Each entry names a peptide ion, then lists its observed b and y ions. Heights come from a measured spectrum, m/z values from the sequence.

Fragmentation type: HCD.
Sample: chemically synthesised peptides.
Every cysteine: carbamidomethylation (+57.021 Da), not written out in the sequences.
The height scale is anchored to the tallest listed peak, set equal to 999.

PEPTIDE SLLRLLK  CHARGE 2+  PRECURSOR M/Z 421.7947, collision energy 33
147.113   430 <y1> | 201.123   200 <b2>
260.197   130 <y2> | 321.737   40 <y5^2>
373.281   50 <y3> | 378.279   160 <y6^2>
470.309   360 <b4> | 529.382   160 <y4>
583.393   320 <b5> | 642.466   999 <y5>
696.477   350 <b6> | 755.550   90 <y6>

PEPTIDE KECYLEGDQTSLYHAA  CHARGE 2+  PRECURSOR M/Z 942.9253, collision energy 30
258.145   174 <b2> | 298.151   999 <y3>
418.175   174 <b3> | 461.214   434 <y4>
574.298   130 <y5> | 581.239   130 <b4>
661.330   174 <y6> | 694.323   261 <b5>
762.378   130 <y7> | 823.365   348 <b6>
862.883   608 <b14^2> | 898.401   434 <b15^2>
995.414   261 <b8> | 1062.485   348 <y10>
1191.528   304 <y11> | 1304.612   130 <y12>
1424.636   87 <b12>

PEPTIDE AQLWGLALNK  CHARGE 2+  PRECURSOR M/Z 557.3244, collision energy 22
147.113   30 <y1> | 200.103   999 <b2>
261.156   80 <y2> | 313.187   440 <b3>
374.240   50 <y3> | 401.235   10 <y7^2>
445.277   110 <y4> | 457.777   130 <y8^2>
499.266   110 <b4> | 521.806   60 <y9^2>
556.288   20 <b5> | 558.361   50 <y5>
615.382   450 <y6> | 669.372   40 <b6>
740.409   30 <b7> | 801.462   619 <y7>
853.493   30 <b8> | 914.546   739 <y8>
967.536   10 <b9>

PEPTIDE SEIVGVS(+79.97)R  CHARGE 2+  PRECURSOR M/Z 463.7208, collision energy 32
175.119   130 <y1> | 217.082   999 <b2>
330.166   250 <b3> | 342.117   20 <y2>
429.234   30 <b4> | 498.207   160 <y4>
597.276   150 <y5> | 710.360   80 <y6>

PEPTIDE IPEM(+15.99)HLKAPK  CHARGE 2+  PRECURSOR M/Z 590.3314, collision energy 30
147.113   180 <y1> | 211.144   20 <b2>
244.166   380 <y2> | 315.203   140 <y3>
340.187   20 <b3> | 443.298   30 <y4>
485.263   20 <y8^2> | 517.279   20 <b9^2>
533.789   999 <y9^2> | 556.382   20 <y5>
624.281   30 <b5> | 693.441   30 <y6>
737.365   20 <b6> | 840.476   30 <y7>
865.460   70 <b7> | 936.497   140 <b8>
969.519   70 <y8> | 1066.571   30 <y9>

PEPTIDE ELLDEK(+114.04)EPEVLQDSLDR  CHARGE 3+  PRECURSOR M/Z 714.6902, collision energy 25
175.119   60 <y1> | 243.134   370 <b2>
290.146   70 <y2> | 356.218   60 <b3>
367.177   120 <y6^2> | 403.230   50 <y3>
423.719   170 <y7^2> | 471.245   30 <b4>
473.254   60 <y8^2> | 490.262   260 <y4>
586.301   539 <y10^2> | 599.285   80 <b9^2>
600.288   110 <b5> | 605.289   709 <y5>
648.820   100 <b10^2> | 650.823   30 <y11^2>
705.362   30 <b11^2> | 733.348   999 <y6>
769.391   20 <b12^2> | 771.892   170 <y12^2>
836.413   90 <y13^2> | 842.425   40 <b6>
846.432   729 <y7> | 893.926   250 <y14^2>
945.500   250 <y8> | 950.468   380 <y15^2>
971.468   160 <b7> | 1007.010   10 <y16^2>
1074.543   60 <y9> | 1171.595   410 <y10>
1197.563   70 <b9> | 1296.632   110 <b10>
1300.638   80 <y11>

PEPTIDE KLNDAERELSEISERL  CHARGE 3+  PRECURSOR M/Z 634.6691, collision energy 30
132.102   20 <y1> | 242.186   50 <b2>
288.203   40 <y2> | 356.229   10 <b3>
471.256   50 <b4> | 478.743   30 <b8^2>
504.278   80 <y4> | 535.285   40 <b9^2>
578.801   30 <b10^2> | 616.336   70 <y10^2>
617.362   100 <y5> | 643.323   60 <b11^2>
680.857   30 <y11^2> | 699.865   20 <b12^2>
716.376   270 <y12^2> | 746.404   40 <y6>
773.889   140 <y13^2> | 830.910   999 <y14^2>
833.436   100 <y7> | 887.453   799 <y15^2>
946.520   20 <y8>

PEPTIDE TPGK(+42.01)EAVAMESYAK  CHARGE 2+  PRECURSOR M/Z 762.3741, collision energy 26
147.113   110 <y1> | 199.108   110 <b2>
218.150   120 <y2> | 256.129   30 <b3>
381.213   50 <y3> | 426.235   240 <b4>
464.234   20 <b9^2> | 468.245   130 <y4>
555.277   140 <b5> | 572.271   20 <b11^2>
597.288   110 <y5> | 626.314   60 <b6>
634.813   60 <y11^2> | 663.324   20 <y12^2>
711.850   999 <y13^2> | 725.383   120 <b7>
728.328   130 <y6> | 796.420   90 <b8>
799.365   410 <y7> | 898.434   210 <y8>
927.460   30 <b9> | 969.471   390 <y9>
1056.503   20 <b10> | 1098.514   529 <y10>
1143.535   20 <b11> | 1268.619   70 <y11>
1325.641   250 <y12> | 1377.635   30 <b13>

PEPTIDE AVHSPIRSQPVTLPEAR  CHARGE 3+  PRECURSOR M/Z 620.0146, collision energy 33
171.113   30 <b2> | 175.119   70 <y1>
236.629   20 <y4^2> | 246.156   260 <y2>
308.172   210 <b3> | 395.204   70 <b4>
472.251   120 <y4> | 488.770   50 <b9^2>
537.296   20 <b10^2> | 585.336   40 <y5>
586.830   10 <b11^2> | 627.352   20 <y11^2>
637.354   30 <b12^2> | 683.894   10 <y12^2>
686.383   170 <y6> | 732.420   859 <y13^2>
761.442   20 <b7> | 775.936   999 <y14^2>
785.452   30 <y7> | 844.466   280 <y15^2>
882.504   140 <y8> | 976.532   30 <b9>
1010.563   20 <y9> | 1097.595   30 <y10>

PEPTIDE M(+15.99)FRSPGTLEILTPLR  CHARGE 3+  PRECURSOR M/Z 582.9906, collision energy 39
175.119   500 <y1> | 193.132   40 <y3^2>
288.203   60 <y2> | 346.663   40 <b6^2>
385.256   529 <y3> | 397.187   90 <b7^2>
451.212   30 <b3> | 453.729   30 <b8^2>
486.303   759 <y4> | 518.250   30 <b9^2>
538.244   60 <b4> | 599.388   999 <y5>
692.318   160 <b6> | 712.472   559 <y6>
730.384   50 <b13^2> | 793.366   549 <b7>
841.514   400 <y7> | 906.450   180 <b8>
954.598   30 <y8> | 1035.493   390 <b9>
1148.577   40 <b10>

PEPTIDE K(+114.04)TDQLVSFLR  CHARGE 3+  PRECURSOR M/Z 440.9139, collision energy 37
175.119   320 <y1> | 288.203   100 <y2>
344.193   60 <b2> | 435.271   160 <y3>
459.220   50 <b3> | 522.303   999 <y4>
587.278   260 <b4> | 621.372   360 <y5>
700.362   120 <b5> | 734.456   40 <y6>

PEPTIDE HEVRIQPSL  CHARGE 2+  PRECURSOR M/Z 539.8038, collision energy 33
110.071   999 <Imm-H> | 132.102   40 <y1>
219.134   120 <y2> | 261.643   60 <b4^2>
267.109   430 <b2> | 316.187   529 <y3>
318.185   20 <b5^2> | 366.177   40 <b3>
382.214   689 <b6^2> | 430.741   230 <b7^2>
444.245   20 <y4> | 474.257   430 <b8^2>
522.278   150 <b4> | 635.362   100 <b5>
713.430   90 <y6> | 763.421   659 <b6>
812.499   609 <y7> | 941.541   709 <y8>
947.506   40 <b8>

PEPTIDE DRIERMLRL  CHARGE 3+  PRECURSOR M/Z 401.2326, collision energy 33
132.102   450 <y1> | 272.135   160 <b2>
288.203   350 <y2> | 335.685   200 <b5^2>
344.718   60 <y5^2> | 385.219   90 <b3>
401.287   999 <y3> | 409.239   420 <y6^2>
465.781   280 <y7^2> | 514.262   110 <b4>
532.328   160 <y4>

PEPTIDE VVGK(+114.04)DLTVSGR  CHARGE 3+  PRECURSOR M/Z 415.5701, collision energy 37
175.119   280 <y1> | 199.144   140 <b2>
232.140   150 <y2> | 319.172   999 <y3>
414.235   30 <b7^2> | 418.241   819 <y4>
495.272   20 <y8^2> | 507.285   10 <b9^2>
519.289   789 <y5> | 613.330   20 <b5>
632.373   440 <y6> | 747.400   709 <y7>
989.537   30 <y8> | 1046.559   30 <y9>